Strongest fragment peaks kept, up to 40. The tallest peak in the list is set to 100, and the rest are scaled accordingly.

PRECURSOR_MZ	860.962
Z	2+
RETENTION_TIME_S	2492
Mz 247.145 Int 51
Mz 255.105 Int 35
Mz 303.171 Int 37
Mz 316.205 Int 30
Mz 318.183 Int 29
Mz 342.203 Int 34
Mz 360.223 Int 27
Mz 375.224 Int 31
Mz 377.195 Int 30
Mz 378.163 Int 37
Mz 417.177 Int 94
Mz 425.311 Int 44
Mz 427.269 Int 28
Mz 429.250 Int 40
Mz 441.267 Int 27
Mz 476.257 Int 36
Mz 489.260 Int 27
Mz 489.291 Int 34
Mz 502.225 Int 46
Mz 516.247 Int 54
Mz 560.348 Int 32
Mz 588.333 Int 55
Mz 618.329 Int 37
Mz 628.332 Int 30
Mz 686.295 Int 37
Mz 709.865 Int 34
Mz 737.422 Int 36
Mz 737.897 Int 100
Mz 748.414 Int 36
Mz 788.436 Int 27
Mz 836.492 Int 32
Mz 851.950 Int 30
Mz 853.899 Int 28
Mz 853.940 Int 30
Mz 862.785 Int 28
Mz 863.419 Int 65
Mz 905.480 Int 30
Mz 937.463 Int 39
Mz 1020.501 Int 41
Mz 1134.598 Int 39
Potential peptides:
  FVLEVIDMDGVKIDK	fairly high, 90%
Matched intensity: 28%
Backbone bonds with an ion: 6 of 14
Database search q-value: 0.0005
Observed mass: 1719.909 Da
Order not shown by the fragments: F1-V2, E4-V5, M8-K12, I13-K15
What each peak is: 375.224 y3 +IDK, 905.480 y8, 1020.501 y9 +D, 737.897 y13^2, 247.145 b2 +FV, 360.223 b3 +L, 588.333 b5 +EV, 560.348 a5, 851.950 precursor-18^2, 342.203 int. VLE

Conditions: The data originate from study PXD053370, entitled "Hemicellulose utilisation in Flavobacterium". The sample was obtained from Flavobacterium sp. F52. Conditions of this sample: material: whole cells; medium: minimal A medium with glucose. Cleavage enzyme: trypsin. The experiment used Orbitrap Fusion as its mass spectrometer.